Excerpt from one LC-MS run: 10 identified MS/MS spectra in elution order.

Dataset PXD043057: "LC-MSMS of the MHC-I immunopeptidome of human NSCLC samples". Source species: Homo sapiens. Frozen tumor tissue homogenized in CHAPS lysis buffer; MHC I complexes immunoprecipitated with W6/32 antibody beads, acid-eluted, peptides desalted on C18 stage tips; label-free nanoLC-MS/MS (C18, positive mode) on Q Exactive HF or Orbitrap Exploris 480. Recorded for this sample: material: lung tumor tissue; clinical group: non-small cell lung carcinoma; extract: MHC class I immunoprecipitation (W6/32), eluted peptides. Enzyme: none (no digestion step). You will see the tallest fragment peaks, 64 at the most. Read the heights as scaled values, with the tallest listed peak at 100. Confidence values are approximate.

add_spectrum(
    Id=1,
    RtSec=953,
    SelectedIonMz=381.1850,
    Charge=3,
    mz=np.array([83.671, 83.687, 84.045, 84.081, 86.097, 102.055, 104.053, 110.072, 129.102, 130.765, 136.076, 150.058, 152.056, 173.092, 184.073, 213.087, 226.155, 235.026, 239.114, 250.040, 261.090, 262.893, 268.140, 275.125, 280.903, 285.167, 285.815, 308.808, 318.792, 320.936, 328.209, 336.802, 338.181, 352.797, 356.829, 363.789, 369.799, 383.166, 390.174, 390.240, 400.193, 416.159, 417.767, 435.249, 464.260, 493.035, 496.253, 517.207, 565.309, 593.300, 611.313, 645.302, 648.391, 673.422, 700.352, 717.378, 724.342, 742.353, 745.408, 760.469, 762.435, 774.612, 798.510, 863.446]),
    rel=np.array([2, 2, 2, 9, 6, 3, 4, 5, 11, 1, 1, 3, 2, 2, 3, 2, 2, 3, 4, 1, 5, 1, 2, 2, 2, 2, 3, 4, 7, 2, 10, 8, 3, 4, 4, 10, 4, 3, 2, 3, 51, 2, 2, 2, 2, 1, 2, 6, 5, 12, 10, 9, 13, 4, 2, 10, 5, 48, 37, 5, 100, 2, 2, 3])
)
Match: QRDPKTHEM (firm)
Elemental formula: C46H76N16O16S
Bonds covered: 7 of 8
Taxon: Homo sapiens
Residues whose order the peaks leave open: Q1-R2
Ions assigned: 84.045 is imm(E-H2O), 84.081 is imm(K-NH3), 102.055 is imm(E), 104.053 is imm(M), 110.072 is imm(H), 150.058 is y1+, 261.090 is y2-H2O+, 268.140 is b2-NH3+, 285.167 is b2+, 383.166 is b3-NH3+, 400.193 is b3+, 416.159 is y3+, 464.260 is PKTH internal, 496.253 is KTHE internal, 517.207 is y4+, 593.300 is PKTHE internal, 645.302 is y5+, 724.342 is y6-H2O+, 742.353 is y6+, 863.446 is b7+

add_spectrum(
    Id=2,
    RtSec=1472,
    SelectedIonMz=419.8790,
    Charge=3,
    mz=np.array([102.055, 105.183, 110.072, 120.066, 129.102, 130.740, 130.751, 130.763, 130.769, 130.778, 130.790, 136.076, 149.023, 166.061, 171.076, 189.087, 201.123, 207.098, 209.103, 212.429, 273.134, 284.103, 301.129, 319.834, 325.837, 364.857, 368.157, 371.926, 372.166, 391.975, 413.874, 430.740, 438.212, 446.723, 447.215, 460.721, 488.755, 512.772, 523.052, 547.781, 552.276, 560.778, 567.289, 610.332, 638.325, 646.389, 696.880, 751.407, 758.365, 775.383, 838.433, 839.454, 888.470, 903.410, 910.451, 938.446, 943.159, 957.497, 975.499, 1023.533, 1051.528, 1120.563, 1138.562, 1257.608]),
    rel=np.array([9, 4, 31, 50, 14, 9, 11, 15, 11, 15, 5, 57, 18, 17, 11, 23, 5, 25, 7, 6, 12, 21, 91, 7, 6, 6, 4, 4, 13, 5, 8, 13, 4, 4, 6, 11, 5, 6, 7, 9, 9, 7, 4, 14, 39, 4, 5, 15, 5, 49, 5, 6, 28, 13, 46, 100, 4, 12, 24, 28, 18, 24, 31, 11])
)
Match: YHAKATEHLST (firm)
Elemental formula: C55H84N16O18
Bonds covered: 7 of 10
Taxon: Homo sapiens
Residues whose order the peaks leave open: A5-H8
Ions assigned: 102.055 is y1-H2O+, 110.072 is imm(H), 120.066 is y1+, 136.076 is imm(Y), 189.087 is y2-H2O+, 201.123 is LS internal, 207.098 is y2+, 209.103 is HA internal, 273.134 is a2+, 301.129 is b2+, 368.157 is TEH internal, 372.166 is b3+, 413.874 is prec-H2O+++, 460.721 is b8-H2O++, 547.781 is y10++, 560.778 is b10-H2O++, 758.365 is y7+, 910.451 is a8+, 938.446 is b8+, 957.497 is y9+, 1023.533 is a9+, 1051.528 is b9+, 1138.562 is b10+

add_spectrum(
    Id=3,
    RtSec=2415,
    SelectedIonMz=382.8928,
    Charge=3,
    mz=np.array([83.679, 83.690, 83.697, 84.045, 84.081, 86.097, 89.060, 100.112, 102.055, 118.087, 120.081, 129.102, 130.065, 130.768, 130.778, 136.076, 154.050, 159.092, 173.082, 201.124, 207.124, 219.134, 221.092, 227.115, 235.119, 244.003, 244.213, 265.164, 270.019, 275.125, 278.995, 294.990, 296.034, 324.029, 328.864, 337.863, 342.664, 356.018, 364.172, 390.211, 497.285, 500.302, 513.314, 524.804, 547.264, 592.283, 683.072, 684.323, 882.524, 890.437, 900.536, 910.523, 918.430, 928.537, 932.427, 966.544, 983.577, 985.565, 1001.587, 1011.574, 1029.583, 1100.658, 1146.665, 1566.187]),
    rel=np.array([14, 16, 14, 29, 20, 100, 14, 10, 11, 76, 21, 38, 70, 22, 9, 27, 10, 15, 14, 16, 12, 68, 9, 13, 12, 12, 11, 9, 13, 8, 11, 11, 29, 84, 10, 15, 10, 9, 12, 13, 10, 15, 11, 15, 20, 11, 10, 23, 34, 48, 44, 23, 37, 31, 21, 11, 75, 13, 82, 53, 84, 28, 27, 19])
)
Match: ERVKKTWTV (good)
Elemental formula: C52H87N15O14
Bonds covered: 3 of 8
Taxon: Homo sapiens
Residues whose order the peaks leave open: E1-K4, K5-W7
Ions assigned: 84.045 is imm(E-H2O), 84.081 is imm(K-NH3), 102.055 is a1+, 118.087 is y1+, 159.092 is imm(W), 201.124 is y2-H2O+, 219.134 is y2+, 513.314 is b4+, 900.536 is a7+, 910.523 is b7-H2O+, 928.537 is b7+, 1001.587 is a8+, 1011.574 is b8-H2O+, 1029.583 is b8+, 1146.665 is prec+

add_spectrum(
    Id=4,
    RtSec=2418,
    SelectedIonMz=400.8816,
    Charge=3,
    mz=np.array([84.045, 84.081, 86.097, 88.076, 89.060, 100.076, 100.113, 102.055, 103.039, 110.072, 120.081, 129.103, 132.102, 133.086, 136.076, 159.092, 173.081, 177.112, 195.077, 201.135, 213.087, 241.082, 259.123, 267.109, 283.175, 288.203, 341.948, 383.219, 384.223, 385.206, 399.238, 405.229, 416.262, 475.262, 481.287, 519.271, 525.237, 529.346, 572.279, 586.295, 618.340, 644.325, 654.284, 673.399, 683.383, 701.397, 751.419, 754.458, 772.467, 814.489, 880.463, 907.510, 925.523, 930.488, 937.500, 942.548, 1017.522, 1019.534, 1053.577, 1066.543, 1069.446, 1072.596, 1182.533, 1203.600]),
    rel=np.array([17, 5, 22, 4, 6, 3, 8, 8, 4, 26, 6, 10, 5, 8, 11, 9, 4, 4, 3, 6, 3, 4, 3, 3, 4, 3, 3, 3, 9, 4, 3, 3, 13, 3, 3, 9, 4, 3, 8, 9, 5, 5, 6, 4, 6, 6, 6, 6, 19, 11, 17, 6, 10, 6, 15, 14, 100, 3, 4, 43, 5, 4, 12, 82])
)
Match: EEQRELQRL (firm)
Elemental formula: C49H85N17O18
Bonds covered: 6 of 8
Taxon: Homo sapiens
Residues whose order the peaks leave open: R4-E5
Ions assigned: 84.045 is imm(E-H2O), 86.097 is imm(L/I), 102.055 is a1+, 132.102 is y1+, 241.082 is b2-H2O+, 288.203 is y2+, 399.238 is y3-NH3+, 416.262 is y3+, 525.237 is b4-H2O+, 529.346 is y4+, 654.284 is b5-H2O+, 814.489 is y6+, 925.523 is y7-NH3+, 942.548 is y7+, 1053.577 is y8-H2O+

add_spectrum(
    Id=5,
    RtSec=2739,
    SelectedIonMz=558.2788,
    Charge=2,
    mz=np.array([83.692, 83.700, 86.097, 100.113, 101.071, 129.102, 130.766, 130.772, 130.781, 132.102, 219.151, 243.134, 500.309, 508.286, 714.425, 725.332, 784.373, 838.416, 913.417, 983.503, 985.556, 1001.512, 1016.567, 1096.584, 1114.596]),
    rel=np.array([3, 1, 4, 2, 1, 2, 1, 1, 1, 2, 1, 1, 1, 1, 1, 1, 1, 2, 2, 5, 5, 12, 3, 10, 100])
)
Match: YHIQQNEAL (good); LEEVDPTEAL (speculative)
The fragments do not clearly separate these candidates.
Elemental formula: C49H74N14O16
Bonds covered: 3 of 8
Taxon: Homo sapiens
Residues whose order the peaks leave open: Y1-N6
Ions assigned, taking the likeliest candidate: 86.097 is imm(L/I), 101.071 is imm(Q), 132.102 is y1+, 784.373 is b6+, 913.417 is b7+

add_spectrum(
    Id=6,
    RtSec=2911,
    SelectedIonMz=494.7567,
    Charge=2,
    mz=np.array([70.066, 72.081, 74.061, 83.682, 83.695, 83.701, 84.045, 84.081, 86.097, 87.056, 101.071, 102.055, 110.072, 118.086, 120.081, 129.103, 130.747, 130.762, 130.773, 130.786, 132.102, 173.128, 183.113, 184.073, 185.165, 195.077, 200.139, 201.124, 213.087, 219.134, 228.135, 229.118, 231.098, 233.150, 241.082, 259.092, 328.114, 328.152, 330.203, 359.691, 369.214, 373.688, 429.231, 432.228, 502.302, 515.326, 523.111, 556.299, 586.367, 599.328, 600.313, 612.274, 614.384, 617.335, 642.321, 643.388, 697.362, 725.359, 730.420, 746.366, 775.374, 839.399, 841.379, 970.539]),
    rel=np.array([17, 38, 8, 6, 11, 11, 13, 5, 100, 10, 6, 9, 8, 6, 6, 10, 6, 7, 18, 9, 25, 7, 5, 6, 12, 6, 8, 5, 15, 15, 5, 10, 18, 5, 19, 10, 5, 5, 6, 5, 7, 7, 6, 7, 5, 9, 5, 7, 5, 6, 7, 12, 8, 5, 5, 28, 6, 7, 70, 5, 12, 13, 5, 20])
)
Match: EESGARINI (firm)
Elemental formula: C40H69N13O16
Bonds covered: 5 of 8
Residues whose order the peaks leave open: R6-N8
Ions assigned: 84.045 is imm(E-H2O), 86.097 is imm(L/I), 87.056 is imm(N), 102.055 is a1+, 132.102 is y1+, 228.135 is y2-H2O+, 229.118 is y2-NH3+, 231.098 is a2+, 241.082 is b2-H2O+, 259.092 is b2+, 328.114 is b3-H2O+, 515.326 is y4+, 586.367 is y5+, 612.274 is b6-H2O+, 643.388 is y6+, 725.359 is b7-H2O+, 730.420 is y7+, 839.399 is b8-H2O+

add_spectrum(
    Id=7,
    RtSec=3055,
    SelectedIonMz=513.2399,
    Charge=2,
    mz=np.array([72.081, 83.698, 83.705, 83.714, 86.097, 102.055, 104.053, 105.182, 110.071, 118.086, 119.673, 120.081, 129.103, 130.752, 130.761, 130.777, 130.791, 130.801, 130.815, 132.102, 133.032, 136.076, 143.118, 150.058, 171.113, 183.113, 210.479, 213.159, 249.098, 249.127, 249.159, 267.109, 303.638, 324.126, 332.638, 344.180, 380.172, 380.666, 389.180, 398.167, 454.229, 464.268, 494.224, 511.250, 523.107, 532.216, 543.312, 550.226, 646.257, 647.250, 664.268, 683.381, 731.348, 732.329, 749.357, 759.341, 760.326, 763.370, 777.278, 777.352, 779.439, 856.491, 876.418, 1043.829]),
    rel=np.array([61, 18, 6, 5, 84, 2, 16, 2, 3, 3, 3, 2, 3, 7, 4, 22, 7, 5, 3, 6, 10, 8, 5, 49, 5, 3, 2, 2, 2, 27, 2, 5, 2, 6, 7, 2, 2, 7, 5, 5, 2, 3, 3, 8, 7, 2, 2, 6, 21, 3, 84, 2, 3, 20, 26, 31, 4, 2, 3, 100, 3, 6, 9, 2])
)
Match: EHGPENIVM (firm)
Elemental formula: C43H68N12O15S
Bonds covered: 5 of 8
Taxon: Homo sapiens
Residues whose order the peaks leave open: E1-H2, G3-E5
Ions assigned: 72.081 is imm(V), 86.097 is imm(L/I), 102.055 is a1+, 104.053 is imm(M), 110.071 is imm(H), 150.058 is y1+, 213.159 is IV internal, 249.098 is b2-H2O+, 249.127 is y2+, 267.109 is b2+, 332.638 is b6++, 380.172 is b7-H2O++, 380.666 is b7-NH3++, 389.180 is b7++, 398.167 is GPEN internal, 454.229 is PENI internal, 532.216 is b5-H2O+, 550.226 is b5+, 646.257 is b6-H2O+, 664.268 is b6+, 749.357 is a7+, 759.341 is b7-H2O+, 760.326 is b7-NH3+, 777.352 is b7+, 876.418 is b8+

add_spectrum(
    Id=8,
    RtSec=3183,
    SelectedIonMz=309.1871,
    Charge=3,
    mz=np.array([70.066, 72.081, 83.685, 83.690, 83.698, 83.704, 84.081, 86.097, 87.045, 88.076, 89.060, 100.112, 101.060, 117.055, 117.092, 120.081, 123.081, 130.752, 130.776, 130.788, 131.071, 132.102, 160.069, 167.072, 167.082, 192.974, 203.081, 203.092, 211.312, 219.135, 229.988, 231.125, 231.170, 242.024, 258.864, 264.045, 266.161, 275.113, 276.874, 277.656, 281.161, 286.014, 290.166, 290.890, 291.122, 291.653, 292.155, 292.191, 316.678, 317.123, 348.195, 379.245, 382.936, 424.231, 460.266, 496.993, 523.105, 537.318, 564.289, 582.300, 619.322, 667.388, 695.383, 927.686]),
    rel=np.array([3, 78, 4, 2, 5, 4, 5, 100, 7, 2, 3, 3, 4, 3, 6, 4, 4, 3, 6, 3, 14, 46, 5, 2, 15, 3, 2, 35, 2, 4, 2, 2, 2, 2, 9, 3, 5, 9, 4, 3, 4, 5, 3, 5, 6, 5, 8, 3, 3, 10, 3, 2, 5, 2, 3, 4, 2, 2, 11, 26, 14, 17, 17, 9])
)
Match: KHSASALVL (firm)
Elemental formula: C41H72N12O12
Bonds covered: 5 of 8
Taxon: Homo sapiens
Residues whose order the peaks leave open: K1-H2, S3-A4, S5-A6
Ions assigned: 72.081 is imm(V), 84.081 is imm(K-NH3), 86.097 is imm(L/I), 132.102 is y1+, 231.170 is y2+, 266.161 is b2+, 291.653 is b6++, 348.195 is b7++, 424.231 is b4+, 564.289 is b6-H2O+, 582.300 is b6+, 667.388 is a7+, 695.383 is b7+

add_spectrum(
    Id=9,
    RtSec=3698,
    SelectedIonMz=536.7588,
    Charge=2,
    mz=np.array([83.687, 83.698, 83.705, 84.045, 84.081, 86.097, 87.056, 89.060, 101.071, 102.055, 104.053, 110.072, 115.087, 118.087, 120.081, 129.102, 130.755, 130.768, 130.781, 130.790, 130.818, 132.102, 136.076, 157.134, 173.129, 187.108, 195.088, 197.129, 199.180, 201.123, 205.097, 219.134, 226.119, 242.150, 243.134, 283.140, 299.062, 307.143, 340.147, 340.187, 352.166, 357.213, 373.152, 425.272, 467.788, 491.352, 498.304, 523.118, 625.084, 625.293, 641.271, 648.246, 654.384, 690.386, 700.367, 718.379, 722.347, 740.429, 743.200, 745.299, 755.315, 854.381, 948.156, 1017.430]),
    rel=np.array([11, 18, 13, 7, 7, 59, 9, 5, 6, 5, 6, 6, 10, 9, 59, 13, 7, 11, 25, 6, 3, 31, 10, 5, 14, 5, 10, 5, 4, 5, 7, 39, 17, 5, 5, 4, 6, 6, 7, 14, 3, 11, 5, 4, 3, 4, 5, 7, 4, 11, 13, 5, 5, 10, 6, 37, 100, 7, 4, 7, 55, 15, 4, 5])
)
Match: GHLDSMNVSL (firm)
Elemental formula: C44H73N13O16S
Bonds covered: 5 of 9
Taxon: Homo sapiens
Residues whose order the peaks leave open: G1-H2, L3-M6
Ions assigned: 86.097 is imm(L/I), 87.056 is imm(N), 104.053 is imm(M), 110.072 is imm(H), 132.102 is y1+, 195.088 is b2+, 201.123 is y2-H2O+, 219.134 is y2+, 641.271 is b6+, 755.315 is b7+, 854.381 is b8+

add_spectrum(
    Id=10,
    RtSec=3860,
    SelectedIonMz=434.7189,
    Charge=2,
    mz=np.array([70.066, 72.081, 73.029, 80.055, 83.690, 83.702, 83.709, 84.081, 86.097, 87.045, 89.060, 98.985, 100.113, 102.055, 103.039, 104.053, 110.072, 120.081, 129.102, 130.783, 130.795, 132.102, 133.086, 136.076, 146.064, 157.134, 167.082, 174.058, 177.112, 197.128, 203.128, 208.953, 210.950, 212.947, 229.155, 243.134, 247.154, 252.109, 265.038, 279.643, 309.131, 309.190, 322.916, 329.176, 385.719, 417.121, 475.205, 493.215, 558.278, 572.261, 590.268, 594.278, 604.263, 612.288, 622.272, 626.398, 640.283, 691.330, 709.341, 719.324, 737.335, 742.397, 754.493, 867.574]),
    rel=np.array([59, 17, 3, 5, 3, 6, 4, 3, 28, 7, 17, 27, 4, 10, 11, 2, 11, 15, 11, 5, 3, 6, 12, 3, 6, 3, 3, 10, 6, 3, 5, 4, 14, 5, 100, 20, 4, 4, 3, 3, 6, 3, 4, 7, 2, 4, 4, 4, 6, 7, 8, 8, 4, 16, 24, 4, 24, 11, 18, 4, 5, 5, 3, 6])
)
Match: GGHGPSFPL (firm)
Elemental formula: C40H57N11O11
Bonds covered: 5 of 8
Taxon: Homo sapiens
Residues whose order the peaks leave open: G1-H3, P5-S6
Ions assigned: 70.066 is imm(P), 86.097 is imm(L/I), 110.072 is imm(H), 120.081 is imm(F), 132.102 is y1+, 146.064 is b4-H2O++, 229.155 is y2+, 252.109 is b3+, 309.131 is b4+, 475.205 is b6-H2O+, 493.215 is b6+, 612.288 is a7+, 622.272 is b7-H2O+, 640.283 is b7+, 709.341 is a8+, 719.324 is b8-H2O+, 737.335 is b8+